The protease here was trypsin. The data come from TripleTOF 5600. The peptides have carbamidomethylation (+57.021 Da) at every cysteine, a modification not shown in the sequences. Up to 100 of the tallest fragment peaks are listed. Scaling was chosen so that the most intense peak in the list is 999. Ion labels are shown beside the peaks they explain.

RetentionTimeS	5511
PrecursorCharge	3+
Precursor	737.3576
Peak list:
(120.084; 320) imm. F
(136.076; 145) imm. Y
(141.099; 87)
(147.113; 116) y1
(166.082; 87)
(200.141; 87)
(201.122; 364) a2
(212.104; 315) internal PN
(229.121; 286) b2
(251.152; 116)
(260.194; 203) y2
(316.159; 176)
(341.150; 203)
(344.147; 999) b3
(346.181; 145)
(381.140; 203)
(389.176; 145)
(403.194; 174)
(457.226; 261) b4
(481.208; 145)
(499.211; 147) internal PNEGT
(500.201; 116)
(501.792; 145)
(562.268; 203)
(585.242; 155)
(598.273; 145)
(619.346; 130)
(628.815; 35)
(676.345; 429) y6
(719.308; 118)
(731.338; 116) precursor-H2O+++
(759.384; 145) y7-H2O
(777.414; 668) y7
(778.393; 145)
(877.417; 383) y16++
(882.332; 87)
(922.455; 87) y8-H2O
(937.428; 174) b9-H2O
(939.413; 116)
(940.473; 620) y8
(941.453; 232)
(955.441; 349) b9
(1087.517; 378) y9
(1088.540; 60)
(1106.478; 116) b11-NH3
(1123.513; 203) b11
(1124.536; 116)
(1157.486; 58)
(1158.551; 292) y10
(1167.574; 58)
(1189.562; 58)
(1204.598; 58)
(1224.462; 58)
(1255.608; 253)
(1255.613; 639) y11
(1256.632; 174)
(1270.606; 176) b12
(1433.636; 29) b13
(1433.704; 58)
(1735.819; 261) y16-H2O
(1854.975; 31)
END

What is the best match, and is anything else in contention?
DLDLPNEGTPAFYTGTEELK
Probability correct: 99%

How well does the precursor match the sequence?
The theoretical m/z is 737.3548, which gives an error of +3.8 ppm.

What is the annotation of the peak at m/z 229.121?
Identity of m/z 229.121: b2 - the first 2 residues (DL), charge 1+.

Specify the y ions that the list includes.
y1, y2, y6, y7, y8, y9, y10, y11 and y16.